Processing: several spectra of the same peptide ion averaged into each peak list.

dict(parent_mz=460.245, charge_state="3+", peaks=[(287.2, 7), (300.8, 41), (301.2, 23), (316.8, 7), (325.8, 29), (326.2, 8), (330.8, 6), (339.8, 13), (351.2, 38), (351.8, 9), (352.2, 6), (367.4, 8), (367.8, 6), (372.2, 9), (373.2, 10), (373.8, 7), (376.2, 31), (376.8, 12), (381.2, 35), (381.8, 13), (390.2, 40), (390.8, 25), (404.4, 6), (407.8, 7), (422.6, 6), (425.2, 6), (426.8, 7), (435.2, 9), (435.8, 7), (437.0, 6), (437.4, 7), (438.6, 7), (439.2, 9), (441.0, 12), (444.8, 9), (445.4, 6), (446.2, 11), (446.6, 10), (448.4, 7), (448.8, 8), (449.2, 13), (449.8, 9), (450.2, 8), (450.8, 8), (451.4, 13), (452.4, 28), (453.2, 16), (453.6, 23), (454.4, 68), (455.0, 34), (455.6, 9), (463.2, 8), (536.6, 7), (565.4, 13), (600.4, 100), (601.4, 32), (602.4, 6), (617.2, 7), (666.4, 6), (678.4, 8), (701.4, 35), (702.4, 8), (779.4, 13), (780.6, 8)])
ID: GKEYSITPQIDK (prob. 99%)
PTMs: none; Molecular formula: C61H99N15O21; Bonds covered: 4 of 11; Order taken from the database: G1-Y4, P8-K12
Peak labels: [(600.4, "y5+"), (300.8, "y5++"), (701.4, "y6+"), (351.2, "y6++"), (407.8, "y7++"), (451.4, "y8++"), (565.4, "b5+"), (678.4, "b6+"), (339.8, "b6++"), (779.4, "b7+"), (390.2, "b7++"), (287.2, "a3+"), (454.4, "prec-H2O+++"), (601.4, "y5+ 13C"), (702.4, "y6+ 13C"), (780.6, "b7+ 13C")]

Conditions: The sample is from Danio rerio. The peptide ions were fragmented by CID. MS2 resolution: low (0.5 m/z tolerance).